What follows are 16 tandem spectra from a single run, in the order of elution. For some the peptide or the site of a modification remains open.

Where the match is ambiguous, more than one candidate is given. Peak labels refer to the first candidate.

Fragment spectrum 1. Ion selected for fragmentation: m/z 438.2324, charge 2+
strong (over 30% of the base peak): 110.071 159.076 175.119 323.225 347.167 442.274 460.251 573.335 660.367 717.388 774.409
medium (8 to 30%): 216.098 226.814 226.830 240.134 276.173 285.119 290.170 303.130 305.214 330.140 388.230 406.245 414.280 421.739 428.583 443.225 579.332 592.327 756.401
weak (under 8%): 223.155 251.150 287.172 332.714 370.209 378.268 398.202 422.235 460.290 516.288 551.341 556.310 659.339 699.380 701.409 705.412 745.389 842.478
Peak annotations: y1 (175.12), y3 (347.17), y4 (460.25), y5 (573.34), y5(2+) (287.17), y6 (660.37), y7 (717.39), y8 (774.41), b2 (159.08), b3 (216.10), b4 (303.13), y3-NH3 (330.14), y4-NH3 (443.23), y5-NH3 (556.31), y7-H2O (699.38), y8-H2O (756.40), b4-H2O (285.12), b5-H2O (398.20)
First choice: TGGSLLGDR
Reliability: 0.99
Molecular formula: C35H62N12O14
Monoisotopic mass: 874.4508 Da
Matched intensity: 56%
Protein's organism: Bdellovibrio bacteriovorus

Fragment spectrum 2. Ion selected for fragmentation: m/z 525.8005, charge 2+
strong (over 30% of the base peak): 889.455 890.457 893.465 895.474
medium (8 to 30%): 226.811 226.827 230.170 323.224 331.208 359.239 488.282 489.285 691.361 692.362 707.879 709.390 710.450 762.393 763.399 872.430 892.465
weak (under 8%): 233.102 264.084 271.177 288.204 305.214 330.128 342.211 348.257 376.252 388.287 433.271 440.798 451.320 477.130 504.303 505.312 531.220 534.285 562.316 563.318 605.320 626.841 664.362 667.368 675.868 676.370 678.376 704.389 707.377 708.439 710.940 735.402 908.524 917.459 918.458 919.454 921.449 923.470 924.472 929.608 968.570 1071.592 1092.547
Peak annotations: no ion series assigned
First choice: none found

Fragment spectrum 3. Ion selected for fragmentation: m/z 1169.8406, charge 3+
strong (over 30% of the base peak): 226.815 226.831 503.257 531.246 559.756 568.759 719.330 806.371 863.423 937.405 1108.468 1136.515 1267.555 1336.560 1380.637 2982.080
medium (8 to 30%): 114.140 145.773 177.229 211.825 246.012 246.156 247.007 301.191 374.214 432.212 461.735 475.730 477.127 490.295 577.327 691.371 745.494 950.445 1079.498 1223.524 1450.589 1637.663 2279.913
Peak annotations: y2 (246.16), y3 (374.21), y4 (503.26), y6 (719.33), y7 (806.37), y8 (937.41), y10 (1108.47), y13 (1336.56), y14 (1450.59), b2 (490.30), b3 (577.33), b4 (691.37), b6 (863.42), b7 (950.45), b8 (1079.50), b9 (1136.52), b10 (1267.56), b11 (1380.64)
First choice: [TMTpro]-NASNDGSEGMLGAGTGM[Oxidation]DANGGNGNMSSEEQAR via the M+1 peak
Reliability: 0.75
Other contenders: [TMTpro]-NASNDGSEGMLGAGTGM[Oxidation]DAN[Deamidated]GGNGNMSSEEQAR (confidence 0.10)

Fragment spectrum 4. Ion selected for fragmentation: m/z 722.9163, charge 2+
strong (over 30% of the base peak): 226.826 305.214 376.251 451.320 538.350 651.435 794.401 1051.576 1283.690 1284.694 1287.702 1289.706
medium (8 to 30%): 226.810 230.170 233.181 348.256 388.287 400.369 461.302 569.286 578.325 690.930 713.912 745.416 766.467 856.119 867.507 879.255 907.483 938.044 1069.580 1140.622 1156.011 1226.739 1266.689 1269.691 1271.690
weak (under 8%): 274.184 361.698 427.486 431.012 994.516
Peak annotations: y1 (451.32), y2 (538.35), y3 (651.44), y4 (766.47), y5 (867.51), y6 (1069.58), b1 (376.25), b2 (578.33), b4 (794.40), b5 (907.48), b6 (994.52), y6-H2O (1051.58), a1 (348.26), parent-H2O(2+) (713.91), cleaved tag (305.21)
First choice: [TMTpro]-AW[Oxidation]TDISK[TMTpro]
Reliability: 0.90
Molecular formula: C53[13C]14H107N11[15N]4O19
Monoisotopic mass: 1443.8219 Da
Matched intensity: 46%
Protein's organism: Bdellovibrio bacteriovorus

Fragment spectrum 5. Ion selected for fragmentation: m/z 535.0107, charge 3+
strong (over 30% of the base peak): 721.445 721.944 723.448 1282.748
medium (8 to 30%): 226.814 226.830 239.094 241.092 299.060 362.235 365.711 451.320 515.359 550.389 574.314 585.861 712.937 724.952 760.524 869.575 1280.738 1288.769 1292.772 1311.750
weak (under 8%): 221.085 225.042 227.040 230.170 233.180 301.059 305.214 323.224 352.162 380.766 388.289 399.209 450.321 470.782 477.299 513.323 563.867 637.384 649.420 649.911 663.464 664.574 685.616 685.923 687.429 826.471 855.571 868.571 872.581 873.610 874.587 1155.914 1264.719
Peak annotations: y1 (451.32), y2 (550.39), y4 (760.52), y4(2+) (380.77), y5 (873.61), y6(2+) (515.36), b1 (362.24), b3 (574.31), b4(2+) (365.71), b6(2+) (470.78), b5-NH3 (826.47), cleaved tag (305.21)
First choice: [TMTpro]-GPN[Deamidated]RIPIVK[TMTpro]
Reliability: 0.99
Molecular formula: C61[13C]14H129N15[15N]4O18
Monoisotopic mass: 1602.0114 Da
Matched intensity: 22%
Protein's organism: Bdellovibrio bacteriovorus

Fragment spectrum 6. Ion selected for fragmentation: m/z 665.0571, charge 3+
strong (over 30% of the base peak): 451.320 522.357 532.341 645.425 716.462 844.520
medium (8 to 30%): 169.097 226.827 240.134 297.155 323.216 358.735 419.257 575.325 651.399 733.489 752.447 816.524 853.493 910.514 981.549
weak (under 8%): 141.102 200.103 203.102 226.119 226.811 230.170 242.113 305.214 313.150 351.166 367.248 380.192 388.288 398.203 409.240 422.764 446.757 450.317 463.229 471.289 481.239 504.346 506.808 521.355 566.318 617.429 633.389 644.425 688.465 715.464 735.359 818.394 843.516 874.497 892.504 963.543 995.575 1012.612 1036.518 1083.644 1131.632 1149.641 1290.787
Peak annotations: y1 (451.32), y2 (522.36), y3 (651.40), y4 (752.45), y5 (853.49), y6 (910.51), y7 (981.55), y9 (1149.64), y9(2+) (575.33), b1 (419.26), b2 (532.34), b3 (645.43), b4 (716.46), b5 (844.52), b7 (1012.61), b8 (1083.64), y3-H2O (633.39), y6-H2O (892.50), y6-H2O(2+) (446.76), y7-H2O (963.54), y9-H2O (1131.63), y9-H2O(2+) (566.32), b7-NH3 (995.58), a2 (504.35), a3 (617.43), a4 (688.47), a5 (816.52), internal PA-CO (141.10), internal PA (169.10), internal AQ (200.10), internal TT (203.10), internal QP (226.12), internal PAA (240.13), internal AQP (297.16), internal PAAGT (398.20), cleaved tag (305.21)
First choice: [TMTpro]-NLLAQPAAGTTEAK[TMTpro]
Reliability: 0.99
Molecular formula: C75[13C]14H151N19[15N]4O27
Monoisotopic mass: 1992.1501 Da
Matched intensity: 81%

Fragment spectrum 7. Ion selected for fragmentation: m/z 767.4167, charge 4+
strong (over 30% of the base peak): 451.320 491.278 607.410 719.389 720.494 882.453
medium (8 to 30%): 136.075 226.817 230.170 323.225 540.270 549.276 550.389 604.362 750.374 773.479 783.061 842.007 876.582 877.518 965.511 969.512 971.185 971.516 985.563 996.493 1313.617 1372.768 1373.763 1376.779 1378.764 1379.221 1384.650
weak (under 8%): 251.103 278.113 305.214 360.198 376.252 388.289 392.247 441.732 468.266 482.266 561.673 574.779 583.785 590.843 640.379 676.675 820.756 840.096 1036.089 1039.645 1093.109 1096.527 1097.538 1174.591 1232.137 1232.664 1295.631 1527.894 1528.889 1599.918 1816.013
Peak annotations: y1 (451.32), y9 (1372.77), b1 (376.25), b2 (491.28), b3 (604.36), b4 (719.39), internal LM[Oxidation]V (360.20), immonium Y (136.08), cleaved tag (305.21), y9 M+1 (1373.76)
First choice: [TMTpro]-ADLDTSLM[Oxidation]VAQQVEAYLGTMRK[TMTpro] via the M+2 peak
Reliability: 0.50
Other contenders: [TMTpro]-ADLDTSLMVAQQVEAYLGTM[Oxidation]RK[TMTpro] via the M+2 peak (confidence 0.05)

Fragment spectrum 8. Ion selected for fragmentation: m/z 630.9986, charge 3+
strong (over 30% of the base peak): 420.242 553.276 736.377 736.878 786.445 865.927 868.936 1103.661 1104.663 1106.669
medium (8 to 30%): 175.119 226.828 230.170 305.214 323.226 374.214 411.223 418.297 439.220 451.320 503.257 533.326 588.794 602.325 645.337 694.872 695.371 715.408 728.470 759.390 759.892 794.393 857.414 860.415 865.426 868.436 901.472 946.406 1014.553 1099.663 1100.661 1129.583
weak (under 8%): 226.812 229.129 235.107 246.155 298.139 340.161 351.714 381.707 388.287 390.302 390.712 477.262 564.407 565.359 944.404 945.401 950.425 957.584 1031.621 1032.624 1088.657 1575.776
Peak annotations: y1 (175.12), y2 (246.16), y3 (374.21), y4 (503.26), y5 (602.33), y6 (715.41), y7 (786.45), y8 (901.47), y9 (1014.55), y10 (1129.58), y13(2+) (736.38), b1 (420.24), b2 (477.26), b4(2+) (381.71), b5(2+) (439.22), b7(2+) (553.28), b8(2+) (588.79), b9(2+) (645.34), b10(2+) (694.87), b11(2+) (759.39), y2-NH3 (229.13), cleaved tag (305.21), b10(2+) M+1 (695.37), y13(2+) M+1 (736.88), b11(2+) M+1 (759.89)
First choice: [TMTpro]-N[Deamidated]GERDIDALVEQAR
Reliability: 0.99
Molecular formula: C72[13C]7H132N22[15N]2O29
Monoisotopic mass: 1889.9768 Da
Matched intensity: 49%

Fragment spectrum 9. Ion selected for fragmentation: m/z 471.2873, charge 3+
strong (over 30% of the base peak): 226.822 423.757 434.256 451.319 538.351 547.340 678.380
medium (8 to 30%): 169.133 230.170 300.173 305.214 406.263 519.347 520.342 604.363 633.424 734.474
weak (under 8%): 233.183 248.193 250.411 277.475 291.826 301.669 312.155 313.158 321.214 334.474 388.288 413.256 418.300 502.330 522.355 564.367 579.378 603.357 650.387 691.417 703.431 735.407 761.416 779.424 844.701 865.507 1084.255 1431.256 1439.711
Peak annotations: y1 (451.32), y2 (520.34), y3 (633.42), y4 (734.47), y5 (865.51), b1 (434.26), b2 (547.34), b3 (678.38), b4 (779.42), y2-H2O (502.33), b4-H2O (761.42), a1 (406.26), a2 (519.35), a3 (650.39), cleaved tag (305.21)
First choice: [TMTpro]-ELMTIS[Dehydrated]K[TMTpro]
Reliability: 0.50
Other contenders: [TMTpro]-ELMT[Dehydrated]ISK[TMTpro] (confidence 0.10)

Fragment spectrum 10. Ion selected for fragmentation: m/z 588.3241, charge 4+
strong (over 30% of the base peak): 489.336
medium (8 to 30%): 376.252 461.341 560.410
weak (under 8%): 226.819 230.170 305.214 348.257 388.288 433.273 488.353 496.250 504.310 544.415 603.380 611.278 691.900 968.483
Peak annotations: y4 (496.25), y5 (611.28), y8 (968.48), b1 (433.27), b2 (504.31), b3 (603.38), b7(2+) (691.90), cleaved tag (305.21)
First choice: [TMTpro]-QAVTMDK[TMTpro]PFLN[Deamidated]AYSR
Reliability: 0.90
Molecular formula: C93[13C]14H170N22[15N]4O30S
Monoisotopic mass: 2349.2648 Da
Matched intensity: 9%

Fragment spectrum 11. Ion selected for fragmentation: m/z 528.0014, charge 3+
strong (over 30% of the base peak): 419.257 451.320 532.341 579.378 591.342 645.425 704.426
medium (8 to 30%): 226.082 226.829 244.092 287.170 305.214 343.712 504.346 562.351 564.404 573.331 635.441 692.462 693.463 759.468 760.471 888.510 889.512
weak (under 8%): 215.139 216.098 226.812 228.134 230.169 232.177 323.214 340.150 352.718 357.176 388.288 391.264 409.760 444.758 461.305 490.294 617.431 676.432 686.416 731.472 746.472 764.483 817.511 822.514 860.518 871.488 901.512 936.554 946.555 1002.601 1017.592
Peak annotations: y1 (451.32), y2 (564.40), y3 (635.44), y4 (764.48), b1 (419.26), b2 (490.29), b3 (591.34), b4 (704.43), b5 (817.51), b6 (946.56), b7 (1017.59), y3-H2O (617.43), y4-H2O (746.47), b3-H2O (573.33), b4-H2O (686.42), a1 (391.26), a4 (676.43), internal TL (215.14), cleaved tag (305.21)
First choice: [TMTpro]-NATLIEAIK[TMTpro] via the M+1 peak
Reliability: 0.99
Molecular formula: C59[13C]14H127N13[15N]4O20
Monoisotopic mass: 1579.9794 Da
Matched intensity: 45%

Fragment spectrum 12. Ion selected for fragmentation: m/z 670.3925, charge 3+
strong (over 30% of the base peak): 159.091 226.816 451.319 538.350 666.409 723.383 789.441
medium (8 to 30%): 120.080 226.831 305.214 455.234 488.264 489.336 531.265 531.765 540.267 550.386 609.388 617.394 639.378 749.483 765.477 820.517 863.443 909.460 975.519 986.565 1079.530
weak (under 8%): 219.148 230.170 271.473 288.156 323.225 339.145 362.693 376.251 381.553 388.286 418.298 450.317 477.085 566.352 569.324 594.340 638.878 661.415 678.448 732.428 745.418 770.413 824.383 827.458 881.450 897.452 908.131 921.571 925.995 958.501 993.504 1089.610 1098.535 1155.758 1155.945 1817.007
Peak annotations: y1 (451.32), y2 (550.39), y3 (678.45), y4 (749.48), y5 (820.52), y6 (921.57), y9(2+) (639.38), b1 (376.25), b2 (489.34), b3 (617.39), b4 (732.43), b5 (789.44), b6 (975.52), y3-NH3 (661.42), b6-NH3 (958.50), immonium W (159.09), cleaved tag (305.21)
First choice: [TMTpro]-AIQN[Deamidated]GWITAAQVK[TMTpro]
Reliability: 0.99
Molecular formula: C79[13C]14H151N19[15N]4O25
Monoisotopic mass: 2008.1603 Da
Matched intensity: 38%
Protein's organism: Bdellovibrio bacteriovorus

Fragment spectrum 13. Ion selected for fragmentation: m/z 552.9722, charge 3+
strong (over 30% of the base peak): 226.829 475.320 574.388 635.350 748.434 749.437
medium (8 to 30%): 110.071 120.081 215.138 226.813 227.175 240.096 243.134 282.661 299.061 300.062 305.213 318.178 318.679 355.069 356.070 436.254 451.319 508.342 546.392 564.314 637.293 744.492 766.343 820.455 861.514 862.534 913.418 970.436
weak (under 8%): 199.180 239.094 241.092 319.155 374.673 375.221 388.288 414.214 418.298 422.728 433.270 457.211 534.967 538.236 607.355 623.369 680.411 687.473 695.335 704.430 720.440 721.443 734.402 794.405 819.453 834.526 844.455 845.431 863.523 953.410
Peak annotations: y4 (538.24), y5(2+) (319.16), y6 (766.34), y7 (913.42), y7(2+) (457.21), y8 (970.44), b1 (418.30), b2 (475.32), b3 (574.39), b4 (687.47), b5 (744.49), y6-H2O(2+) (374.67), y8-NH3 (953.41), a3 (546.39), internal LGF (318.18), immonium H (110.07), immonium F (120.08), cleaved tag (305.21)
First choice: [TMTpro]-LGVLGFEVD[Dehydrated]HER
Reliability: 0.60
Other contenders: [TMTpro]-LGVLGFEVDHE[Dehydrated]R (confidence 0.25)

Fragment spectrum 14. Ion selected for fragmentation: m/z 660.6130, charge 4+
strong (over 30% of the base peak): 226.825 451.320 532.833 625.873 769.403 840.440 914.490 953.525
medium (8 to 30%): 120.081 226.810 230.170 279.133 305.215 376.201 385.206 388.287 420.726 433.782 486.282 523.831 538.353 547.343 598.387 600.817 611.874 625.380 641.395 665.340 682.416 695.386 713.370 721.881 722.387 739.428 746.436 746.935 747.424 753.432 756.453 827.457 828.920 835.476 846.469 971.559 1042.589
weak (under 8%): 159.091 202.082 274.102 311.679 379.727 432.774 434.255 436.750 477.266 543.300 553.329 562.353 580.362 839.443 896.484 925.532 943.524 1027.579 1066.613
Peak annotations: y1 (451.32), y2 (538.35), y3 (625.38), y4 (739.43), b4(2+) (379.73), b5(2+) (436.75), b6 (971.56), b6(2+) (486.28), b7(2+) (543.30), b8(2+) (600.82), b9(2+) (665.34), b10(2+) (721.88), y5-NH3 (835.48), y11-NH3(2+) (769.40), b10-NH3(2+) (713.37), b12-H2O(2+) (828.92), cleaved tag (305.22), b10(2+) M+1 (722.39)
First choice: PNNK[TMTpro]NVNDELMTLLNSSK[TMTpro]
Reliability: 0.99
Molecular formula: C100[13C]14H193N27[15N]4O37S
Monoisotopic mass: 2638.4245 Da
Matched intensity: 34%
Protein's organism: Bdellovibrio bacteriovorus

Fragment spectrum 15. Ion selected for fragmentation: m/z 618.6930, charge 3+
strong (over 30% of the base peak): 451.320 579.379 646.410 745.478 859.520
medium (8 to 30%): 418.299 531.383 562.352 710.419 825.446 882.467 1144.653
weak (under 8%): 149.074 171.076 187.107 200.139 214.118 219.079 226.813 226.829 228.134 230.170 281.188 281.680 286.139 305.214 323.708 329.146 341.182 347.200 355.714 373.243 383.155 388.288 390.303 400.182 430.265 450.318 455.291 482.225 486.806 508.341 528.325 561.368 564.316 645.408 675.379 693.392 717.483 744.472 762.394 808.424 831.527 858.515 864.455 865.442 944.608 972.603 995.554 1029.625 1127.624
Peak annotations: y1 (451.32), y2 (579.38), y3 (710.42), y3(2+) (355.71), y4 (825.45), y5 (882.47), y6 (995.55), b1 (418.30), b2 (531.38), b3 (646.41), b4 (745.48), b5 (859.52), b6 (972.60), b7 (1029.63), b8 (1144.65), y2-H2O (561.37), y2-NH3 (562.35), y2-NH3(2+) (281.68), y3-NH3 (693.39), y3-NH3(2+) (347.20), y4-NH3 (808.42), y5-H2O (864.46), y5-NH3 (865.44), b8-NH3 (1127.62), a1 (390.30), a4 (717.48), a5 (831.53), a6 (944.61), internal NL-CO (200.14), internal VN (214.12), internal NL (228.13), internal LGD (286.14), internal DVN (329.15), internal NLGD (400.18), cleaved tag (305.21)
First choice: [TMTpro]-LIDVNLGDMQK[TMTpro]
Reliability: 0.99
Molecular formula: C69[13C]14H142N16[15N]4O24S
Monoisotopic mass: 1853.0578 Da
Matched intensity: 86%

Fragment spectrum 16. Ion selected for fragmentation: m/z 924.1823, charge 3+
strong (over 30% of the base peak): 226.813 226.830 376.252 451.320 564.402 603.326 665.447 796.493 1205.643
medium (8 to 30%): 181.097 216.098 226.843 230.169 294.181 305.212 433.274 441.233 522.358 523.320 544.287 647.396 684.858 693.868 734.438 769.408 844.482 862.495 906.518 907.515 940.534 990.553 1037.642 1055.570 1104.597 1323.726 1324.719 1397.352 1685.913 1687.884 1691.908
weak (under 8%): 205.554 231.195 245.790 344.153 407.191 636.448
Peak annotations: y1 (451.32), y2 (564.40), y3 (665.45), y4 (796.49), y6 (1037.64), b1 (433.27), b4 (734.44), b5 (862.50), b6 (990.55), b7 (1104.60), b8 (1205.64), y5-NH3 (907.52), b5-H2O (844.48), internal SQ (216.10), internal PTLE (441.23), cleaved tag (305.21)
First choice: [TMTpro]-QTLSQQNTPTLESLQMTLK[TMTpro] via the M+1 peak
Reliability: 0.99
Molecular formula: C107[13C]14H207N27[15N]4O39S
Monoisotopic mass: 2768.5239 Da
Matched intensity: 43%

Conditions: The protein sample was treated with trypsin for digestion. Mass spectrometer: Orbitrap Fusion Lumos.